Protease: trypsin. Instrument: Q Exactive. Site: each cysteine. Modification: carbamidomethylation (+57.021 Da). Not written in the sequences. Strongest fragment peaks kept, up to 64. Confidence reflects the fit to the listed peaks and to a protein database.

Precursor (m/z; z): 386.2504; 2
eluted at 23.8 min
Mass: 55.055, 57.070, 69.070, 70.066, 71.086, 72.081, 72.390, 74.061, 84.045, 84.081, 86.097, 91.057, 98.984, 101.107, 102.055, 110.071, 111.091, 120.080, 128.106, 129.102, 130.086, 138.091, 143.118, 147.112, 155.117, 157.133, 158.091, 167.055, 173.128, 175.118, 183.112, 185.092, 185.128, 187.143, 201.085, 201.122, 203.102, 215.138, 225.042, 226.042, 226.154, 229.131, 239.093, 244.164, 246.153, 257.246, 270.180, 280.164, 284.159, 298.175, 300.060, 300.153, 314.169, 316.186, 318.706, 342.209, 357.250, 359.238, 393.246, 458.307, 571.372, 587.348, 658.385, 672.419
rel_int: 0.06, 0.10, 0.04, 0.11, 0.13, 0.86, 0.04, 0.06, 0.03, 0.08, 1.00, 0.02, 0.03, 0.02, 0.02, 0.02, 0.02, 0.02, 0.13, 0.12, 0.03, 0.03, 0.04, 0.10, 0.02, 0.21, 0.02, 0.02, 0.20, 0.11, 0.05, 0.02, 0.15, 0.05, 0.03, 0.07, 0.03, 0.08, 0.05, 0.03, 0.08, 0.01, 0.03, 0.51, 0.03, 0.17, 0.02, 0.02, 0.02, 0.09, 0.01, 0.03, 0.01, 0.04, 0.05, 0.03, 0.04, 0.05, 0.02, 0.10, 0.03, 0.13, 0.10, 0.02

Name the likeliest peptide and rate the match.
#1 VTTIIPK (0.99)

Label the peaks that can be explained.
  147.11 y1
  244.16 y2
  357.25 y3
  571.37 y5
  672.42 y6
  201.12 b2
  129.10 y1-18
  130.09 y1-17
  226.15 y2-18
  183.11 b2-18
  284.16 b3-18
  173.13 a2
  185.09 internal TT-18
  187.14 internal TI-28
  203.10 internal TT
  215.14 internal TI
  298.18 internal TTI-18
  316.19 internal TTI
  70.07 P immonium
  72.08 V immonium
  74.06 T immonium
  84.08 K-17 immonium
  86.10 L/I immonium
  101.11 K immonium

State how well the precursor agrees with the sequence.
Expected m/z 386.2524; deviation -5.1 ppm.